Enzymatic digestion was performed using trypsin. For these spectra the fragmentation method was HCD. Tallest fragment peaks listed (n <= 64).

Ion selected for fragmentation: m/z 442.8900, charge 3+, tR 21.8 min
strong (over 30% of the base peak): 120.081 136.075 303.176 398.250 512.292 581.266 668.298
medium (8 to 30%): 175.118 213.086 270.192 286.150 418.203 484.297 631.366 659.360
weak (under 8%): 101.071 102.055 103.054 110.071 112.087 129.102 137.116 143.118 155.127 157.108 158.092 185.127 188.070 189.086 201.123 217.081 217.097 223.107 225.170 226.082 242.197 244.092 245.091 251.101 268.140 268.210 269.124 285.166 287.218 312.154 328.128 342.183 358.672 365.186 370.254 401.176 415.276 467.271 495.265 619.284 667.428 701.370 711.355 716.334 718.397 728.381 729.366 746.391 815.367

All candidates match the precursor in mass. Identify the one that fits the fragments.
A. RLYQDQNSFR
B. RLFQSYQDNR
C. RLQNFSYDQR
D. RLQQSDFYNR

Answer: C (RLQNFSYDQR). The number of matched b and y ions is 2 for A, 2 for B, 11 for C and 5 for D.

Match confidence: secure
Peak identities: 120.081 [Imm-F] | 303.176 [y2] | 512.292 [b4] | 668.298 [y5] | 136.075 [Imm-Y] | 581.266 [y4] | 398.250 [b3] | 270.192 [b2] | 484.297 [a4] | 418.203 [y3] | 175.118 [y1] | 631.366 [a5] | 659.360 [b5] | 286.150 [y2-NH3] | 223.107 [int. SY-CO] | 495.265 [b4-NH3] | 370.254 [a3] | 242.197 [a2] | 157.108 [y1-H2O] | 101.071 [Imm-Q] | 285.166 [y2-H2O] | 728.381 [b6-H2O] | 112.087 [Imm-R-NH3] | 729.366 [b6-NH3] | 746.391 [b6] | 365.186 [b6-NH3++] | 718.397 [a6] | 401.176 [y3-NH3] | 251.101 [int. SY] | 815.367 [y6] | 158.092 [y1-NH3] | 244.092 [int. DQ]